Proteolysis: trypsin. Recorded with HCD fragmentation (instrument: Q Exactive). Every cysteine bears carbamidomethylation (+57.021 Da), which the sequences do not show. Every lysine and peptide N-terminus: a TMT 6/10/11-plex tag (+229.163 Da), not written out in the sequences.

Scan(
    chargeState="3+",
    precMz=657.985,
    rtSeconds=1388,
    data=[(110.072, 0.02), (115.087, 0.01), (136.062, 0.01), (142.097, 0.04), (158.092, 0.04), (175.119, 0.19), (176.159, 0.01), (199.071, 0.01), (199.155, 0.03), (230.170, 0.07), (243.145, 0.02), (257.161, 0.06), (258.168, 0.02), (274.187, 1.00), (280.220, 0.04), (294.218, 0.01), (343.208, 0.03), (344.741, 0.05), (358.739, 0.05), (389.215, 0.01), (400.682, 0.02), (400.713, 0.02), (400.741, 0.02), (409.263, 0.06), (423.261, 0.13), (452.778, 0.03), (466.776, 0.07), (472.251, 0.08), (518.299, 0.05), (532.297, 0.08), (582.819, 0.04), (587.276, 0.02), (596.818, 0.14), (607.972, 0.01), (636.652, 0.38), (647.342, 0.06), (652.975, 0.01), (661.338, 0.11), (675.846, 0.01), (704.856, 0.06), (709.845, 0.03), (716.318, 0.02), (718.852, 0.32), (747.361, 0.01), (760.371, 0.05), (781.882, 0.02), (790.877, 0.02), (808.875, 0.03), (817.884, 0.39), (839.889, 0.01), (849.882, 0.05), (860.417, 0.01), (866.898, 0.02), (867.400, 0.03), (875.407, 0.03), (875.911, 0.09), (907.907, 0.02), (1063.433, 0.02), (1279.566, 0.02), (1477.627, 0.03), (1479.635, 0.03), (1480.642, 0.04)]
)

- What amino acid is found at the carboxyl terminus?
  It is arginine (R).

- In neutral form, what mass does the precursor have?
  Subtract 1.00728 from the m/z and multiply the result by 3: 1970.933 Da.

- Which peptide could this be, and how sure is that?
  1. KEESMEEDM[Oxidation]DVR, probability 0.99

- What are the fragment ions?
  175.12 (y1); 274.19 (y2); 389.22 (y3); 294.22 (b1++); 358.74 (b2++); 423.26 (b3++); 466.78 (b4++); 532.30 (b5++); 596.82 (b6++); 661.34 (b7++); 718.85 (b8++); 849.88 (b10++); 158.09 (y1-NH3); 257.16 (y2-NH3); 472.25 (y4-CH4SO); 587.28 (y5-CH4SO); 716.32 (y6-CH4SO); 1063.43 (y9-CH4SO); 709.85 (b8-H2O++); 636.65 (precursor-CH4SO+++); 230.17 (cleaved tag)